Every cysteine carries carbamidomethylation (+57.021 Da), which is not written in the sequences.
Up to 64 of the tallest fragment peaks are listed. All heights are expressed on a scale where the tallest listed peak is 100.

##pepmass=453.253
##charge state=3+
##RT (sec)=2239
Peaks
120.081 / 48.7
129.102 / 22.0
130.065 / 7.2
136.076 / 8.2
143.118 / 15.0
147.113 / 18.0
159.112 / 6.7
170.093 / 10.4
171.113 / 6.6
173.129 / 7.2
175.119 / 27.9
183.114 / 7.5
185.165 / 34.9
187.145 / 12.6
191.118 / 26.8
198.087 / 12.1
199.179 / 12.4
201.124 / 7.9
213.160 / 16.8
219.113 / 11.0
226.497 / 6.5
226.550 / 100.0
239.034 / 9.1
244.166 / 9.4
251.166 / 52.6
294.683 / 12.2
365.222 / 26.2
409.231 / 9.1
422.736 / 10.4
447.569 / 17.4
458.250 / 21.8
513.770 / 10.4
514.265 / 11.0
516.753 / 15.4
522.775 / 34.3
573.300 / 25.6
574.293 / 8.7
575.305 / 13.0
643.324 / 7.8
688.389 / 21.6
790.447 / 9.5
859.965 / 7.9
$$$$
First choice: VLLVDDDAVSRR
Chance of being right: 0.90
Modifications: none
Calculated mass: 1356.7361 Da
Backbone bonds with an ion: 4 of 11
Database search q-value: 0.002
Measured neutral mass: 1356.737 Da
Order not shown by the fragments: V1-L2, V4-D7, A8-R11
Fragment assignments: 175.119 [y1] | 294.683 [y5^2] | 516.753 [y9^2] | 573.300 [y10^2] | 213.160 [b2] | 185.165 [a2]

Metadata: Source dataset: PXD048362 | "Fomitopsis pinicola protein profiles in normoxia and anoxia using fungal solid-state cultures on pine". The origin of the sample is Fomitopsis pinicola. Proteins were subjected to digestion with trypsin. The experiment used Orbitrap Exploris 480 as its mass spectrometer.